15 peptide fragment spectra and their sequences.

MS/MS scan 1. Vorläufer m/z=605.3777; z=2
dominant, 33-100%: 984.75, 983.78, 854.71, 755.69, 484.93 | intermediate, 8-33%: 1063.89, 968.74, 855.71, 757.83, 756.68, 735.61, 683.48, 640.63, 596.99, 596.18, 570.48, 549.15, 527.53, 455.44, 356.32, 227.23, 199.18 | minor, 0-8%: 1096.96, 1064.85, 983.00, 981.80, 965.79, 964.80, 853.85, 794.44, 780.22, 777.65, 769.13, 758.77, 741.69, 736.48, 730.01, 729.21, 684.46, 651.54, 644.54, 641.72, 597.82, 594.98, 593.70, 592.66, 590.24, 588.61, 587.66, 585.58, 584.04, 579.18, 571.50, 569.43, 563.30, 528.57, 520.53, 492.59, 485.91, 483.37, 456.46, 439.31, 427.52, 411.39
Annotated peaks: y5 (527.53) | y6 +L (640.63) | y7 +D (755.69) | y8 +V (854.71) | y9 +E (983.78) | y9(2+) (492.59) | y10 +L (1096.96) | y10(2+) (549.15) | b2 +IL (227.23) | b3 +E (356.32) | b4 +V (455.44) | b5 +D (570.48) | b6 +L (683.48) | b9 +PIA (964.80) | b10 +V (1063.89) | y9-H2O (965.79) | a4 (427.52) | b4 isotope (456.46) | y5 isotope (528.57) | b5 isotope (571.50) | y6 isotope (641.72) | b6 isotope (684.46) | y7 isotope (756.68) | y8 isotope (855.71) | y9 isotope (984.75) | b10 isotope (1064.85)
Proposed sequence: ILEVDLPIAVK, probability 99%
Bonds covered: 8 of 10
Protein: Elongation factor P (SELMODRAFT_80171, D8QXK2)

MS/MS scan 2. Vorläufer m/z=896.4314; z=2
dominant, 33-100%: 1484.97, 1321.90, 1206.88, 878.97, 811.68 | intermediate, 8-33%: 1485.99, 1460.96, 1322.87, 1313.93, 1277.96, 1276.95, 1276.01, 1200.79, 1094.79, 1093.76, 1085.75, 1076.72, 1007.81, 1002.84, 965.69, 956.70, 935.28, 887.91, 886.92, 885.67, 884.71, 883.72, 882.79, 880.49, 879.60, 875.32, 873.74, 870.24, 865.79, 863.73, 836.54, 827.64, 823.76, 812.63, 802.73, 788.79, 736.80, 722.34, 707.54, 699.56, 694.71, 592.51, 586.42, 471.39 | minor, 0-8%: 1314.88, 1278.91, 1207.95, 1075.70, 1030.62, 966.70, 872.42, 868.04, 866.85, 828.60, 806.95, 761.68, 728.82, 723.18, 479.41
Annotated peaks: y4 (479.41) | y5 +L (592.51) | y6 +D (707.54) | y7 +E (836.54) | y8 +E (965.69) | y9 +Q (1093.76) | y10 +L (1206.88) | y11 +D (1321.90) | y12 +Y (1484.97) | y13(2+) +H (811.68) | b4 (471.39) | b5 +D (586.42) | b6 +L (699.56) | b7 +Q (827.64) | b8 +E (956.70) | b9 +E (1085.75) | b10 +D (1200.79) | b11 +L (1313.93) | b12 +F (1460.96) | b14(2+) +NA (823.76) | y9-H2O (1075.70) | y9-NH3 (1076.72) | precursor-H2O(2+) (887.91) | b7 isotope (828.60) | y8 isotope (966.70) | y9 isotope (1094.79) | y10 isotope (1207.95) | b11 isotope (1314.88) | y11 isotope (1322.87) | y12 isotope (1485.99)
Proposed sequence: GLHYDLQEEDLFNAK, probability 99%
Bonds covered: 12 of 14
Protein: glutathione transferase (SELMODRAFT_113279, D8SC66)

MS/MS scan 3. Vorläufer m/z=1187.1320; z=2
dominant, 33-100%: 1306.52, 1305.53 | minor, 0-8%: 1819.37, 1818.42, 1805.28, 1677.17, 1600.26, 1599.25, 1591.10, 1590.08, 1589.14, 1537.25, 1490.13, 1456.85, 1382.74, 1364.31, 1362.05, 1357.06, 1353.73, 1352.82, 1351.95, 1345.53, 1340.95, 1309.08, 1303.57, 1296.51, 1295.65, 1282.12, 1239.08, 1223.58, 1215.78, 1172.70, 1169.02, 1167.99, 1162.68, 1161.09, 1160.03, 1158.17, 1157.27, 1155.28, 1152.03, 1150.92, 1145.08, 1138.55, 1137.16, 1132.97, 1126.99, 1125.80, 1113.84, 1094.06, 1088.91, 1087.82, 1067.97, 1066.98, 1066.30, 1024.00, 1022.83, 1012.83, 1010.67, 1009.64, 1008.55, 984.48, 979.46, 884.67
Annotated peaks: y8 (884.67) | y9 +Q (1012.83) | y11 +LL (1239.08) | y17 (1818.42) | b15 (1490.13) | y15-H2O (1590.08) | y17 isotope (1819.37)
Proposed sequence: AAQDGIPLAGQILLQPFYGGTSR, probability 90%
Bonds covered: 4 of 22

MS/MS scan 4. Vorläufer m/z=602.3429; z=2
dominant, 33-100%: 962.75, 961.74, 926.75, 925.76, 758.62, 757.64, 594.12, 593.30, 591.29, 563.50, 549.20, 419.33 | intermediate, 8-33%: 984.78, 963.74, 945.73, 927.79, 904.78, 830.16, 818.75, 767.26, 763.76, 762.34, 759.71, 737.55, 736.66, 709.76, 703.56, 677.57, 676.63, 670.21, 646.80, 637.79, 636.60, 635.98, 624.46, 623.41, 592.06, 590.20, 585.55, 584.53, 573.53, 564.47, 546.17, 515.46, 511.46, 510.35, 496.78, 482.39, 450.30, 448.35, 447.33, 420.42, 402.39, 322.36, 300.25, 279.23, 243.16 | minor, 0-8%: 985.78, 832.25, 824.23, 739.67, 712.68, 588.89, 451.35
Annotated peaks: y6 (757.64) | y7 +F (904.78) | y8 +G (961.74) | y9(2+) +E (546.17) | b2 +IE (243.16) | b3 +G (300.25) | b4 +F (447.33) | y6-H2O (739.67) | a4 (419.33) | precursor-H2O(2+) (593.30) | b4 isotope (448.35)
Proposed sequence: IEGFPTWIIK, probability 90%
Bonds covered: 4 of 9

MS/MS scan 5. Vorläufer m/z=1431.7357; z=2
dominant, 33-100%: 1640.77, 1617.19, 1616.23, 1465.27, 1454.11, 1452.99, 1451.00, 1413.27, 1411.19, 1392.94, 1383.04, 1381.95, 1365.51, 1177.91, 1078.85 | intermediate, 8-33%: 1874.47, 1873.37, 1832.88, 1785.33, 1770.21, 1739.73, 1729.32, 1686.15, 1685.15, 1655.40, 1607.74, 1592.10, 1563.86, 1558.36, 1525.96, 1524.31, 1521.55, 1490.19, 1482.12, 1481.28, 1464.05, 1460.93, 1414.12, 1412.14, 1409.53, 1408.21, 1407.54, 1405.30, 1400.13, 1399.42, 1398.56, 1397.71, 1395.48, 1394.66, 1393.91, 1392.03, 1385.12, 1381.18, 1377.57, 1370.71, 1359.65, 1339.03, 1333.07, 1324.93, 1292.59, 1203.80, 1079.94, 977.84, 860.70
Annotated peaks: y8 (977.84) | y9 +T (1078.85) | y10 +V (1177.91) | y11 +F (1324.93) | y12 +G (1381.95) | y13 +A (1452.99) | y14 +Y (1616.23) | y15 +L (1729.32) | b14 (1482.12) | b13-H2O (1392.94) | b14-H2O (1464.05) | y9 isotope (1079.94) | y12 isotope (1383.04) | b13-H2O isotope (1393.91) | y13 isotope (1454.11) | y14 isotope (1617.19)
Proposed sequence: GSEIIYVVEGSLYAGFVTTQNQLFAR, probability 90%
Bonds covered: 8 of 25

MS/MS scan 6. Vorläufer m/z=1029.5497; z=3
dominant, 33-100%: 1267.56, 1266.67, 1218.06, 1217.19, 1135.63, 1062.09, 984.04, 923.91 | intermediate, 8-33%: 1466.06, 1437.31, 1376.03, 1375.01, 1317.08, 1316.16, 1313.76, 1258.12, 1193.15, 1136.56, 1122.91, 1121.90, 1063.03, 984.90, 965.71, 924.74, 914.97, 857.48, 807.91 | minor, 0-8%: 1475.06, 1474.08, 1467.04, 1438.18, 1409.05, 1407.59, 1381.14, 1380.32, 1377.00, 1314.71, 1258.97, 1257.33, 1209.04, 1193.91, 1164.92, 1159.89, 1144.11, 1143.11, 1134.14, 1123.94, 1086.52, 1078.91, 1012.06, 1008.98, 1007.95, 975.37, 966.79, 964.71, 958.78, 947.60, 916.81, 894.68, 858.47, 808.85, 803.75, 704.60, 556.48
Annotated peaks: y5 (704.60) | y6 +V (803.75) | y7 +I (916.81) | y9 +NE (1159.89) | y11 +SQ (1375.01) | y12 +V (1474.08) | b5 (556.48) | b8 +VYF (965.71) | b9 +R (1121.90) | b14(2+) (807.91) | b17(2+) +VSQ (964.71) | b19(2+) +NE (1086.52) | y22(2+) or b11 (1316.16) | b8 isotope (966.79) | b9 isotope (1122.91) | y11 isotope (1376.03) | y12 isotope (1475.06)
Proposed sequence: TLNQVVYFRPPANIVSQNEIVELWEK, probability 90%
Bonds covered: 9 of 25

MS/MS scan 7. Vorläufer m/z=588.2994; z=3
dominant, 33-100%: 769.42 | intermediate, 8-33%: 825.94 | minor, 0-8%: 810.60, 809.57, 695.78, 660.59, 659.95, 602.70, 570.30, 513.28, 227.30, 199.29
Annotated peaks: y11(2+) (695.78) | b2 +IL (227.30)
Proposed sequence: ILFADFFLHYDSFK, probability 90%
Bonds covered: 2 of 13

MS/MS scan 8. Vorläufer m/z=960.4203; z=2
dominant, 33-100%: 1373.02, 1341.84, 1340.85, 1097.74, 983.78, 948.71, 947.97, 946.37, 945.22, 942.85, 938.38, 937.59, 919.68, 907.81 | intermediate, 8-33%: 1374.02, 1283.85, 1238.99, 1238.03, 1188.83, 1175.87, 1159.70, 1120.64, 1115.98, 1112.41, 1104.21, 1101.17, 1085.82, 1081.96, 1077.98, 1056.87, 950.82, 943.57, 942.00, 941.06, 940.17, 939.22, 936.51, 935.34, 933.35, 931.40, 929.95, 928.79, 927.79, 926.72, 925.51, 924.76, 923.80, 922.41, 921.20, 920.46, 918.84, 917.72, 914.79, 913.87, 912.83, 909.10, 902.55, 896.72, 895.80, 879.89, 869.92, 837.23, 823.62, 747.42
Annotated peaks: y8 (983.78) | y9 +N (1097.74) | y10 +W (1283.85) | y11 +G (1340.85) | b7 (823.62) | b8 +N (937.59) | y11 isotope (1341.84)
Proposed sequence: M[Oxidation]VM[Oxidation]SVGWNPYFDNAEK, probability 90%
Bonds covered: 4 of 15

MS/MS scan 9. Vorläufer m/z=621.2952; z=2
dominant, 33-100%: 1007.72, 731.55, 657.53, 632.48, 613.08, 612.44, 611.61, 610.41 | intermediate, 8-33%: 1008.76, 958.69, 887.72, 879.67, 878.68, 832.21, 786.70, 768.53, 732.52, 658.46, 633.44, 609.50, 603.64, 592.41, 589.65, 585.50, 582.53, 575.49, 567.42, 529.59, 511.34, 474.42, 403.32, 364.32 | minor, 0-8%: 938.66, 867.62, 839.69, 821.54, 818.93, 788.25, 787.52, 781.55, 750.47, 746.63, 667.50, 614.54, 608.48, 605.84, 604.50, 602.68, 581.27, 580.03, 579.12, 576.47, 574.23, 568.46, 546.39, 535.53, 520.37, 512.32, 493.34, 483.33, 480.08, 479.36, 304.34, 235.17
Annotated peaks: y2 +ER (304.34) | y3 +V (403.32) | y4 +A (474.42) | y5 +T (575.49) | y6 +G (632.48) | y7 +V (731.55) | y8 +F (878.68) | y9 +E (1007.72) | b2 +SM[Oxidation] (235.17) | b3 +E (364.32) | b4 +F (511.34) | b5 +V (610.41) | b6 +G (667.50) | b7 +T (768.53) | b9 +AV (938.66) | y6-H2O (614.54) | b4-H2O (493.34) | b5-H2O (592.41) | b7-H2O (750.47) | b8-H2O (821.54) | a4 (483.33) | precursor-H2O(2+) (612.44) | b4 isotope (512.32) | y5 isotope (576.47) | y6 isotope (633.44) | y7 isotope (732.52) | y8 isotope (879.67) | y9 isotope (1008.76)
Proposed sequence: SM[Oxidation]EFVGTAVER, probability 99%
Bonds covered: 8 of 10

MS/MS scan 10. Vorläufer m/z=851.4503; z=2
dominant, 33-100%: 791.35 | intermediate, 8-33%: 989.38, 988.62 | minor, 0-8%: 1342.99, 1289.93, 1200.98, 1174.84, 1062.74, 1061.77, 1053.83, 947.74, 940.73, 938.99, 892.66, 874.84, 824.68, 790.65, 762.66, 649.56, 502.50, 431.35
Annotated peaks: y5 (502.50) | y6 +F (649.56) | y7 +I (762.66) | y9 +GQ (947.74) | y10 +N (1061.77) | y12 +DI (1289.93) | b9 (940.73) | b10 +I (1053.83) | b13 +FAA (1342.99) | y10 isotope (1062.74)
Proposed sequence: ADLLDINGQIFAAQGR, probability 90%
Bonds covered: 7 of 15
Protein: malate dehydrogenase (NADP(+)) (SELMODRAFT_270710, D8RBD7)

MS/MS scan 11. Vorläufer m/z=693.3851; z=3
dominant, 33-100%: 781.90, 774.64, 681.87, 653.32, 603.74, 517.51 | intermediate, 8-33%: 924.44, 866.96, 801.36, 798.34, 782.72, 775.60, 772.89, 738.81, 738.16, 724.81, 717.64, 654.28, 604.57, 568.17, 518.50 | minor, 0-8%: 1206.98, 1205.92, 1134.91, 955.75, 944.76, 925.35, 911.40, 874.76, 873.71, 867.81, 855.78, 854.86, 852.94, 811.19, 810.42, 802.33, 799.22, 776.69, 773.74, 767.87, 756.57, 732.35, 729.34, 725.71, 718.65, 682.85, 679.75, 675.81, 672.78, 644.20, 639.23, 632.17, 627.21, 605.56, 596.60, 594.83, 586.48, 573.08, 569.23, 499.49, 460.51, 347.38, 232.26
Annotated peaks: y2 +GR (232.26) | y3 +D (347.38) | y4 +I (460.51) | y5 +G (517.51) | y7 +LS (717.64) | y8 +G (774.64) | y9 +V (873.71) | y10 +A (944.76) | b12 (1134.91) | b12(2+) (568.17) | b13 +A (1205.92) | b13(2+) (603.74) | b14(2+) +V (653.32) | b15(2+) +G (681.87) | b16(2+) +L (738.16) | b17(2+) +S (781.90) | b19(2+) +GI (866.96) | b20(2+) +D (924.44) | y6-H2O (586.48) | y8-H2O (756.57) | y16-H2O(2+) (724.81) | b17-H2O(2+) (772.89) | b18-H2O(2+) (801.36) | y5 isotope (518.50) | y7 isotope (718.65) | y8 isotope (775.60) | y9 isotope (874.76) | b13 isotope (1206.98)
Proposed sequence: SLVSLIHQAGGAAVGLSGIDGR, probability 90%
Bonds covered: 9 of 21

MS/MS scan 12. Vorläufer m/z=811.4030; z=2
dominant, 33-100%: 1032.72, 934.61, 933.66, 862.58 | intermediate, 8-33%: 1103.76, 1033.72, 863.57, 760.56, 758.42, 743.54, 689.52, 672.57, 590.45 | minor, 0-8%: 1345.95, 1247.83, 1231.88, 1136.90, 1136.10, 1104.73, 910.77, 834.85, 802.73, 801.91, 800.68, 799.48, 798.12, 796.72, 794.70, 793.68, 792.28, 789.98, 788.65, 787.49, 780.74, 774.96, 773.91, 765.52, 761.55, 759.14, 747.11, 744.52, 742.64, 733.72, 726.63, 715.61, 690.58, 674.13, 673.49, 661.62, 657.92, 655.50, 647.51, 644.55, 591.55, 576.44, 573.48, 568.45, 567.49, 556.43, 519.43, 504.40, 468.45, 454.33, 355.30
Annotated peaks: y4 (504.40) | y6 +NF (765.52) | y7 +P (862.58) | y8 +A (933.66) | y9 +V (1032.72) | y10 +A (1103.76) | y11 +Q (1231.88) | b4 (519.43) | b5 +A (590.45) | b6 +V (689.52) | b7 +A (760.56) | b11 (1247.83) | b5-NH3 (573.48) | b6-NH3 (672.57) | b7-H2O (742.64) | b7-NH3 (743.54) | a6 (661.62) | b5 isotope (591.55) | b6 isotope (690.58) | b7-NH3 isotope (744.52) | b7 isotope (761.55) | y7 isotope (863.57) | y8 isotope (934.61) | y9 isotope (1033.72) | y10 isotope (1104.73)
Proposed sequence: IYNQAVAPNFEAER, probability 99%
Bonds covered: 8 of 13

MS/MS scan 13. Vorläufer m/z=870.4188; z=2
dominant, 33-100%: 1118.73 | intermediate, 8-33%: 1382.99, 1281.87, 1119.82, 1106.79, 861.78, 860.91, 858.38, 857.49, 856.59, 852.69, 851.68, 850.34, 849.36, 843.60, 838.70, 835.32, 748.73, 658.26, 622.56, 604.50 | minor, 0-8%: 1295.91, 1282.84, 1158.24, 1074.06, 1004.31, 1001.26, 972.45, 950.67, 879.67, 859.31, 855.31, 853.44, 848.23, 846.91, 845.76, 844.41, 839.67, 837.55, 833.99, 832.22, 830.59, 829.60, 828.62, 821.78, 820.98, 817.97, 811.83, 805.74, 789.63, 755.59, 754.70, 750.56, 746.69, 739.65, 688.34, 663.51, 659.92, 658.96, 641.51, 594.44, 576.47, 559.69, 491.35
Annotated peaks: y5 (576.47) | y6 +S (663.51) | y7 +S (750.56) | y8 +E (879.67) | y9 +A (950.67) | y11 +PA (1118.73) | y12 +Y (1281.87) | y12(2+) (641.51) | y13 +T (1382.99) | y14(2+) +L (748.73) | b5 (622.56) | b5-H2O (604.50) | b8-H2O (843.60) | b8-H2O isotope (844.41) | y11 isotope (1119.82) | y12 isotope (1282.84)
Proposed sequence: LMLTYPAAESSGENTR, probability 99%
Bonds covered: 9 of 15

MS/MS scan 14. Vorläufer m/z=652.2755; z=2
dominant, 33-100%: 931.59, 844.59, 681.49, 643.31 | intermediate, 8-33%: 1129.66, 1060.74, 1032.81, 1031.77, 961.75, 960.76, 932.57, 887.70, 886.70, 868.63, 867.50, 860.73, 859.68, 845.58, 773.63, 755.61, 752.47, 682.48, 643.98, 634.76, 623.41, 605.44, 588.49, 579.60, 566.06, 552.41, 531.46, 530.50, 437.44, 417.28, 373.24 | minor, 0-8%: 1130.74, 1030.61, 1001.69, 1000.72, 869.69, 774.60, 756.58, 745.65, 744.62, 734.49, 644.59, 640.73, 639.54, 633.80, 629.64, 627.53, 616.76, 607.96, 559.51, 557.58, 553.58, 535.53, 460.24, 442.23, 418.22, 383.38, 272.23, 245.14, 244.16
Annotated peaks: y3 +YVR (437.44) | y4 +D (552.41) | y5 +E (681.49) | y6 +Y (844.59) | y7 +S (931.59) | y8 +E (1060.74) | y9(2+) +D (588.49) | b3 +AGD (244.16) | b4 +E (373.24) | b5 +S (460.24) | b6 +Y (623.41) | b7 +E (752.47) | b8 +D (867.50) | b9 +Y (1030.61) | b10 +V (1129.66) | b5-H2O (442.23) | b6-H2O (605.44) | b7-H2O (734.49) | precursor-H2O(2+) (643.31) | y4 isotope (553.58) | y5 isotope (682.48) | y6 isotope (845.58) | y7 isotope (932.57) | b10 isotope (1130.74)
Proposed sequence: AGDESYEDYVR, probability 99%
Bonds covered: 9 of 10

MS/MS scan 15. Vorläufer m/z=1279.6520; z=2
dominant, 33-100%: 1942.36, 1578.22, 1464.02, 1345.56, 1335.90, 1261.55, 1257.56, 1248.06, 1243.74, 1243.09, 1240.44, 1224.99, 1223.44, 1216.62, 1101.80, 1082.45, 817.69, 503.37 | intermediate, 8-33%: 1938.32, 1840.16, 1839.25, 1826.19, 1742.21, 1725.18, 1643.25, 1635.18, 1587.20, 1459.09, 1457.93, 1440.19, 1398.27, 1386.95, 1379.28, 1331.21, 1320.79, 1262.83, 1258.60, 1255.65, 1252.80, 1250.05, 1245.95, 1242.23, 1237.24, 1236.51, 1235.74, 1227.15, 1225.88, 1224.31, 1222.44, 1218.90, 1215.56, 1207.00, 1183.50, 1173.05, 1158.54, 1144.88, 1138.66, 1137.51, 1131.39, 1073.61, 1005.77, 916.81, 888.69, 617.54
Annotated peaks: y5 (503.37) | y6 +N (617.54) | y8 +TV (817.69) | y9 +V (916.81) | y11 +GQ (1101.80) | y12 +A (1173.05) | y13 +Y (1335.90) | y14 +Q (1464.02) | y15 +N (1578.22) | y16 +F (1725.18) | y17 +N (1839.25) | y18 +V (1938.32) | y20(2+) +PQ (1082.45) | y23(2+) +PGQ (1223.44) | b12 (1386.95) | b13 +A (1457.93) | b15 +GQ (1643.25) | b16 +V (1742.21) | b18 +TV (1942.36) | y21-H2O(2+) (1137.51) | b11-NH3 (1207.00) | b17-NH3 (1826.19) | b13 isotope (1459.09) | y17 isotope (1840.16)
Proposed sequence: LPGQPQVNFNQYAGQVTVNPTTGK, probability 99%
Bonds covered: 14 of 23
Protein: Carboxypeptidase (SELMODRAFT_271104, D8RU78)

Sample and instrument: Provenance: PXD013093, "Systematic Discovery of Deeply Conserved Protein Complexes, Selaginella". The sample was obtained from Selaginella moellendorffii. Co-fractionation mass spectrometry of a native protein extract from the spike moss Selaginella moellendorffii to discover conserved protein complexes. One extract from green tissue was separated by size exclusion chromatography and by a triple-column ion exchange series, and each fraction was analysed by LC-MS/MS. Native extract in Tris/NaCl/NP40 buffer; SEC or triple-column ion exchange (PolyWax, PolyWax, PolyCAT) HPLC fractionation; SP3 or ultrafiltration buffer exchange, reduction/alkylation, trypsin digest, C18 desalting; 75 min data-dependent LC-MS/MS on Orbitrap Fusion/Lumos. Proteolysis: trypsin. Run on Orbitrap Fusion Lumos. Fragments were measured at unit resolution, so match them within 0.5 m/z.